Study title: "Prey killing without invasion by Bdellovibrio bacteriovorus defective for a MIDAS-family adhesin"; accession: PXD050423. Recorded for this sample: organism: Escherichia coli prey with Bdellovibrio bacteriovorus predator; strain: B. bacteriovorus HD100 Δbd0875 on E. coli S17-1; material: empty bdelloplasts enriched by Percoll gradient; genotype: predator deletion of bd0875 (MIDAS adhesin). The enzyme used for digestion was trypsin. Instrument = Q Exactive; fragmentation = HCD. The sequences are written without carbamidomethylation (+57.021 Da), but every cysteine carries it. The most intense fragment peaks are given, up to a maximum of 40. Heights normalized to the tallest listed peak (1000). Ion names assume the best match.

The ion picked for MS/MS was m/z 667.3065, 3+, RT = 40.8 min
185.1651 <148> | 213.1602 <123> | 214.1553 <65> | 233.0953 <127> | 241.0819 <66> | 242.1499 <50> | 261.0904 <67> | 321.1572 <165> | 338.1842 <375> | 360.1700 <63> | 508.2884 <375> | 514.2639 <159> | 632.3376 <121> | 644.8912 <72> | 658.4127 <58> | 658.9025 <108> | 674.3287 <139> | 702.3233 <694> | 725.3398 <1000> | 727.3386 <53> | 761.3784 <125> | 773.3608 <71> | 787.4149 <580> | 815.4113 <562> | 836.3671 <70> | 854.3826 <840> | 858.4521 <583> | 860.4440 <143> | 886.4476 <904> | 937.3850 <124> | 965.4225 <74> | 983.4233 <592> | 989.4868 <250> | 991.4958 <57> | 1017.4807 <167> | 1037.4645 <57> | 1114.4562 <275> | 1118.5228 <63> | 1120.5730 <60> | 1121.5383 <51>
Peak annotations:
m/z 233.10: internal EM-CO
m/z 242.15: internal GLA
m/z 261.09: internal EM
m/z 321.16: y2-NH3
m/z 338.18: y2
m/z 508.29: y4
m/z 514.26: b4
m/z 674.33: a6
m/z 702.32: b6
m/z 725.34: y6
m/z 787.41: a7
m/z 815.41: b7
m/z 836.37: y7-H2O
m/z 854.38: y7
m/z 858.45: a8
m/z 886.45: b8
m/z 965.42: y8-H2O
m/z 983.42: y8
m/z 989.49: a9
m/z 1017.48: b9
m/z 1114.46: y9
Sequences that fit:
#1 IRDEMGLAMEEGCGIYR, probability 0.99
Modified residues: only the fixed ones
Calculated monoisotopic mass: 1998.8962 Da